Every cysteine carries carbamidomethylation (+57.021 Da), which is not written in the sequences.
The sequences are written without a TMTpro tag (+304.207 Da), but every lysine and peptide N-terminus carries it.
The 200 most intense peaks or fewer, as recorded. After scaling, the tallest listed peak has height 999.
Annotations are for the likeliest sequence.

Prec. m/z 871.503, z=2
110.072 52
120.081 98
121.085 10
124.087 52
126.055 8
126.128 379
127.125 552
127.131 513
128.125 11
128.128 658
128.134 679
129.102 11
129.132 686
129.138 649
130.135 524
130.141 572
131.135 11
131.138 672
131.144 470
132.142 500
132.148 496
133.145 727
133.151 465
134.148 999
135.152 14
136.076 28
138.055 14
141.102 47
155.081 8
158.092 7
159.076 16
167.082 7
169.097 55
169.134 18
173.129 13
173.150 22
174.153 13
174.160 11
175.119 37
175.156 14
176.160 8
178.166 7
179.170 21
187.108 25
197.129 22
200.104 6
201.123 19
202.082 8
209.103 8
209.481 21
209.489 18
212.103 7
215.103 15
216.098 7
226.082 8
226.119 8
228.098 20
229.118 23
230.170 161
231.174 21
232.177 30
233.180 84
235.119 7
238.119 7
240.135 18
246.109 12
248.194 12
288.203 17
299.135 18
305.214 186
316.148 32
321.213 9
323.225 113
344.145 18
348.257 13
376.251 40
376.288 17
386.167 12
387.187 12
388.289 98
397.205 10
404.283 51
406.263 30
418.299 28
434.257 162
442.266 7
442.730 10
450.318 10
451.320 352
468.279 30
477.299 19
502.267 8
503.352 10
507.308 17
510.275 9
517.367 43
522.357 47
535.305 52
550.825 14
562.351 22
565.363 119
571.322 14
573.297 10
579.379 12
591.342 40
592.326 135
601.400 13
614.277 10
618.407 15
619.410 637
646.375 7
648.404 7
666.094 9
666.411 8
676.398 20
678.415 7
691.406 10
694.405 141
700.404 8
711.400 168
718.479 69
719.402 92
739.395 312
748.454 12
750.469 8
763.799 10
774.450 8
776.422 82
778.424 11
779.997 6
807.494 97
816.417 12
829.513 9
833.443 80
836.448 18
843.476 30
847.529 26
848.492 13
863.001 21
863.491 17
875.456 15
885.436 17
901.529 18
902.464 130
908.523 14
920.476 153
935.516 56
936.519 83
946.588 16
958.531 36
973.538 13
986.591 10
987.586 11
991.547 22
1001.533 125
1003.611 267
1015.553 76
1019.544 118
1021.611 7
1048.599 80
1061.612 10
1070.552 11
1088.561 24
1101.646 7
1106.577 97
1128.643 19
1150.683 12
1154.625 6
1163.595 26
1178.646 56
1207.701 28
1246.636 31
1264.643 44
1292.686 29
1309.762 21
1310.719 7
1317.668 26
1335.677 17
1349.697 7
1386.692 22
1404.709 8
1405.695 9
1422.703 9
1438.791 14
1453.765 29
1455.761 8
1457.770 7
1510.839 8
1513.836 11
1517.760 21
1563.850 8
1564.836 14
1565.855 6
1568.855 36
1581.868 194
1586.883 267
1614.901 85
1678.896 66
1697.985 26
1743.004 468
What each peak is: 451.32: y1+ +K, 565.36: y2+ +N, 694.41: y3+ +E, 807.49: y4+ +I, 1003.61: y6+ +PV, 1150.68: y7+ +F, 1207.70: y8+ +G, 434.26: b1+ +E, 535.31: b2+ +T, 592.33: b3+ +G, 739.40: b4+ +F, 836.45: b5+ +P, 935.52: b6+ +V, 1048.60: b7+ +I, 676.40: y3-H2O+, 986.59: y6-NH3+, 406.26: a1+, 507.31: a2+, 711.40: a4+, 120.08: imm(F), 305.21: tag ion, 126.13: tag reporter, 127.13: tag reporter, 127.13: tag reporter, 128.13: tag reporter, 128.13: tag reporter, 128.13: tag reporter, 129.13: tag reporter, 129.14: tag reporter, 130.14: tag reporter, 130.14: tag reporter, 131.14: tag reporter, 131.14: tag reporter, 131.14: tag reporter, 132.14: tag reporter, 132.15: tag reporter, 133.15: tag reporter, 133.15: tag reporter, 134.15: tag reporter, 135.15: tag reporter, 121.09: imm(F) M+1, 987.59: y6-NH3+ M+1
Hits:
  ETGFPVIENK, probability 99%
Mods: only the fixed ones | Chemical formula: C67[13C]14H130N14[15N]4O23 | Calculated mass: 1740.9907 Da | Bonds covered: 9 of 9 | Protein: Plasminogen (PLG, A0A9F5J4Y1) | Position in protein: 708-717 | Neutral mass: 1740.991 Da | Order taken from the database: none

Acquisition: The biological source of the sample is Python bivittatus. Sample conditions: material: heart ventricle tissue; mixed: pooled feeding timepoints (TMT multiplex). The digest was prepared with trypsin. The peptides were measured on Q Exactive HF-X. Where isotope peaks gave a fragment's charge, it was converted to its singly charged m/z.